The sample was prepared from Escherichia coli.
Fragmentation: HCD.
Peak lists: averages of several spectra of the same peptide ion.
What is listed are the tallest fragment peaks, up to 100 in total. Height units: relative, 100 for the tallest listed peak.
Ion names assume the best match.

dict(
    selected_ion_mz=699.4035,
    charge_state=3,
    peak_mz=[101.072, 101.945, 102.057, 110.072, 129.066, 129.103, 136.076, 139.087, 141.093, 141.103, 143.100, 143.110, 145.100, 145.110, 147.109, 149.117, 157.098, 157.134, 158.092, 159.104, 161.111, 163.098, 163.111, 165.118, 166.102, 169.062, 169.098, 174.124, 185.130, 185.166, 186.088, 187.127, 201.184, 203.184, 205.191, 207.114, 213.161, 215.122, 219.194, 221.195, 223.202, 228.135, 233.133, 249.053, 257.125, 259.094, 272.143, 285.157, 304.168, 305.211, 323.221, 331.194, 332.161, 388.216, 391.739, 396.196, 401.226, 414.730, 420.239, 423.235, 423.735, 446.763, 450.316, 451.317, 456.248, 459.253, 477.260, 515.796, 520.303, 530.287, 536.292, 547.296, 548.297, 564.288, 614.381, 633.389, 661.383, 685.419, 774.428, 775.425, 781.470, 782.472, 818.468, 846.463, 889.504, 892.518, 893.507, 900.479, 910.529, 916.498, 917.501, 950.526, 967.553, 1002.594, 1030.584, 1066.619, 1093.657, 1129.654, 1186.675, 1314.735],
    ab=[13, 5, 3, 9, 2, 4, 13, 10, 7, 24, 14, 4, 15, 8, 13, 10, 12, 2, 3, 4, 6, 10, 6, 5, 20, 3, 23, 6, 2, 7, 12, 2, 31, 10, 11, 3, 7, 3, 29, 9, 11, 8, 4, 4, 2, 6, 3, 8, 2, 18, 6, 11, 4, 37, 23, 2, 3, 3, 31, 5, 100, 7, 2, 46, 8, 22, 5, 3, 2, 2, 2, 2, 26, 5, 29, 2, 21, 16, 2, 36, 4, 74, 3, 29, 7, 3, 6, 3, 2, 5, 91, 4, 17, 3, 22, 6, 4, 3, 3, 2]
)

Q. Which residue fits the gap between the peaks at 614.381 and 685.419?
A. The match is alanine (A): gap 71.038, residue mass 71.037.

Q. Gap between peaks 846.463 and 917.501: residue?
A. A gap of 71.038 fits alanine (A), residue mass 71.037.

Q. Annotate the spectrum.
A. y1 (451.317), y2 (614.381), y3 (685.419), y4 (782.472), y4^2 (391.739), y5 (910.529), y6 (967.553), y7 (1066.619), b1 (420.239), b2 (477.260), b3 (548.297), b4 (661.383), b5 (775.425), b6 (846.463), b7 (917.501), b8 (1030.584), b9 (1129.654), b10 (1186.675), b11 (1314.735), y5-NH3 (893.507), y6-NH3 (950.526), b2-H2O (459.253), b3-H2O (530.287), b7-NH3 (900.479), a3 (520.303), a4 (633.389), a6 (818.468), a7 (889.504), a8 (1002.594), int GA (129.066), int VG-CO (129.103), int PA-CO (141.103), int VG (157.098), int AL-CO (157.134), int NA-CO (158.092), int PA (169.098), int AL (185.130), int IV-CO (185.166), int NA (186.088), int IV (213.161), int LN (228.135), int NAA (257.125), int VGQ (285.157), int PAY (332.161), imm(Q) (101.072), imm(Y) (136.076), cleaved tag (305.211)

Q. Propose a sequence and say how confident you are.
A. [iTRAQ8plex]-N[Deamidated]GALNAAIVGQPAYK[iTRAQ8plex]
Certainty: almost certain, 99%

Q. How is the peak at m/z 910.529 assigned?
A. m/z 910.529 is identified as y5, representing the last 5 residues (QPAYK), charge 1+.

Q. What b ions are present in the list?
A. b1, b2, b3, b4, b5, b6, b7, b8, b9, b10 and b11.

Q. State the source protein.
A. Bifunctional aldehyde-alcohol dehydrogenase AdhE (adhE, P0A9Q7), residues 289 to 303.